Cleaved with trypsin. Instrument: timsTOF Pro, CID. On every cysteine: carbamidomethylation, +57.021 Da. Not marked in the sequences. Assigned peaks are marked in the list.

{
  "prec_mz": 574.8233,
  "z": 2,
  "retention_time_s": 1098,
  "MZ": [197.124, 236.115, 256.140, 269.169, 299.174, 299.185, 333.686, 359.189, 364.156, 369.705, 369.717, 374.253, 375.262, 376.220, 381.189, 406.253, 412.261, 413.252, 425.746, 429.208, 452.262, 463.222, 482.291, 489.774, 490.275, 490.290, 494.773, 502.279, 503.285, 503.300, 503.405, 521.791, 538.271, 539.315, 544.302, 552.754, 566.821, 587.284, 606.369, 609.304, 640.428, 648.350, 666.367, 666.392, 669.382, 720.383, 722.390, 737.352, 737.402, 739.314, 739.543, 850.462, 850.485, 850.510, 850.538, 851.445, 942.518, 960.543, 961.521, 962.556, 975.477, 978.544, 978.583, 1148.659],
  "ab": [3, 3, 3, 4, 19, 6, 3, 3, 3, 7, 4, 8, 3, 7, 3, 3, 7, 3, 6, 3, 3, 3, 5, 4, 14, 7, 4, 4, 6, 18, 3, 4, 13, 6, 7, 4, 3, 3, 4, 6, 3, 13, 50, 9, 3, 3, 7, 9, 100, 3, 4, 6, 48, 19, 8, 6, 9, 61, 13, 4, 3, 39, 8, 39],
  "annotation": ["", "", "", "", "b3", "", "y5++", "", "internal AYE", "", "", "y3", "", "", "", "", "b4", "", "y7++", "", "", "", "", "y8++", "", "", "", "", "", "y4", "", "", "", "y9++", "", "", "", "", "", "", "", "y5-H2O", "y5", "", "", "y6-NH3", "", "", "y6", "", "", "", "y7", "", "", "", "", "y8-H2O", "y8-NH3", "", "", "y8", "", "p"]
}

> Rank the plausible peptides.
AVQIAYEARK
Posterior probability: 99%

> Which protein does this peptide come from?
4-hydroxy-3-methylbut-2-enyl diphosphate reductase, chloroplastic (ISPH, Q94B35), residues 128 to 137 (shared; other genes: 2).

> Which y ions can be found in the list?
y3, y4, y5, y6, y7, y8 and y9.

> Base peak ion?
Identity of m/z 737.402: y6 - the last 6 residues (AYEARK), charge 1+.